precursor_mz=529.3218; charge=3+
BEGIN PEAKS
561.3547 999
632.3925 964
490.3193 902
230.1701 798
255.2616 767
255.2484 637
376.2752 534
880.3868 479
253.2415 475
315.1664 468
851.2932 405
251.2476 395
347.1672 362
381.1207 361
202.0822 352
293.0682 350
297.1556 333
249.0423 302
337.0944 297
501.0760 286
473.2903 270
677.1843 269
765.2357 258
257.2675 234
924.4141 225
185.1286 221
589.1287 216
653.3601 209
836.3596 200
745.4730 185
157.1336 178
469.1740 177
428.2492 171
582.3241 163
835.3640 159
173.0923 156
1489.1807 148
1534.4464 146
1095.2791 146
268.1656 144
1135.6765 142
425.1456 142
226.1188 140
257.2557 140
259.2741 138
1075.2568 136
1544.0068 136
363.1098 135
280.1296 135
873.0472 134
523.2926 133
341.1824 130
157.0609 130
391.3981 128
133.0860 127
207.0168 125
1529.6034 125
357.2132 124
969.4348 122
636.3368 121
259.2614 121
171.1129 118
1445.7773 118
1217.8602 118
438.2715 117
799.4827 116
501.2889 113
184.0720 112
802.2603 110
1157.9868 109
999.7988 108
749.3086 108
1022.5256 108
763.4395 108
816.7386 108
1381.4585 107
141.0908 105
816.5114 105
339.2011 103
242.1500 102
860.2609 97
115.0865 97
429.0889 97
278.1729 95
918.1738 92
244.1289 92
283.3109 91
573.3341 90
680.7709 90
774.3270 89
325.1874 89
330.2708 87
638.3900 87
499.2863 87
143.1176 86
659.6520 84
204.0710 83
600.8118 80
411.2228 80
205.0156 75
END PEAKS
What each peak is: y(1) +K[TMT6plex] 376.2752, y(2) +N 490.3193, y(3) +A 561.3547, y(4) +A 632.3925, y(5) +L 745.4730, y(6) +A 816.5114, b(2) +NS 202.0822, b(3) +L 315.1664, b(4) +L 428.2492, b(5) +A 499.2863, y(2)-NH3 473.2903, y(6)-NH3 799.4827, b(2)-H2O 184.0720, b(3)-H2O 297.1556, b(4)-NH3 411.2228, b(6)-H2O 582.3241, b(7)-H2O 653.3601, internal ATA-H2O 226.1188, internal AVA 242.1500, internal ATA 244.1289, internal LATA 357.2132, tag ion 230.1701
Possible identities:
- NSLLATAVALAANK[TMT6plex]	near certain
PTMs: a TMT 6/10/11-plex tag on K14
Molecular formula: C67[13C]4H125N18[15N]O21
Monoisotopic mass: 1584.9402 Da
Precursor mass error: +2.1 ppm
Intensity explained: 35%
Observed mass: 1584.944 Da
Residues whose order the peaks leave open: N1-S2, T6-V8

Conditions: Taxon: Cyprinodon variegatus. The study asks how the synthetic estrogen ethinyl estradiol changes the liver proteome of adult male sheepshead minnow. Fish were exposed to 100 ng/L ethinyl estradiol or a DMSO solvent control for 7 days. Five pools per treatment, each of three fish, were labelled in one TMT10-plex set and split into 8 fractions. Experimental condition: run type: fraction series; material: liver; sex: male; TMT mix: 5 ethinyl estradiol 100 ng/L pools and 5 solvent control (DMSO) pools; time: 7 days exposure. Proteins were digested with trypsin. The data come from LTQ Orbitrap Elite.